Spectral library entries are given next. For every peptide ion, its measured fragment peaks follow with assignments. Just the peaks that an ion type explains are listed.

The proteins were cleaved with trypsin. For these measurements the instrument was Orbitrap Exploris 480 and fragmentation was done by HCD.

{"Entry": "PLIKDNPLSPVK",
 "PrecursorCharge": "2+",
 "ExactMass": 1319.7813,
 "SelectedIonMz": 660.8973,
 "peaks": [[129.102, 1.00, "y1-18"], [130.086, 0.23, "y1-17"], [147.113, 0.43, "y1"], [183.149, 0.37, "a2"], [211.144, 0.43, "b2"], [246.181, 0.08, "y2"], [343.236, 0.22, "y3"], [430.267, 0.12, "y4"], [499.283, 0.09, "y9(2+)"], [640.405, 0.10, "y6"], [754.448, 0.09, "y7"], [869.472, 0.17, "y8"], [978.564, 0.11, "b9"], [997.567, 0.27, "y9"], [1110.652, 0.23, "y10"]]}
Probability correct: 99%

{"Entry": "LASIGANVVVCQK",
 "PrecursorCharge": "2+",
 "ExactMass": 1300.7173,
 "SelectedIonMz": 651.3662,
 "peaks": [[129.102, 0.56, "y1-18"], [130.086, 0.16, "y1-17"], [147.113, 0.32, "y1"], [157.134, 0.77, "a2"], [185.129, 1.00, "b2"], [254.150, 0.46, "b3-18"], [258.145, 0.14, "y2-17"], [272.161, 0.39, "b3"], [342.175, 0.19, "int(GANV)"], [378.181, 0.34, "y3"], [477.250, 0.37, "y4"], [576.317, 0.31, "y5"], [675.389, 0.13, "y6"], [789.428, 0.19, "y7"], [860.467, 0.18, "y8"], [917.493, 0.97, "y9"], [1030.564, 0.12, "y10"], [1117.606, 0.24, "y11"]]}
Probability correct: 99%

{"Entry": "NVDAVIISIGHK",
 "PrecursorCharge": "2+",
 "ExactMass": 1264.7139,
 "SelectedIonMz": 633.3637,
 "peaks": [[129.102, 0.12, "y1-18"], [130.085, 0.05, "y1-17"], [147.113, 0.15, "y1"], [186.124, 1.00, "a2"], [214.119, 0.32, "b2"], [284.172, 0.10, "y2"], [286.142, 0.10, "int(VDA)"], [312.121, 0.05, "b3-17"], [329.146, 0.19, "b3"], [341.193, 0.17, "y3"], [395.201, 0.05, "int(SIGH)"], [400.182, 0.21, "b4"], [454.276, 0.06, "y4"], [471.254, 0.04, "a5"], [499.253, 0.05, "b5"], [541.309, 0.21, "y5"], [654.394, 0.24, "y6"], [749.460, 0.04, "y7-18"], [767.478, 0.33, "y7"], [866.544, 0.13, "y8"], [937.583, 0.17, "y9"], [1052.611, 0.57, "y10"]]}
Probability correct: 99%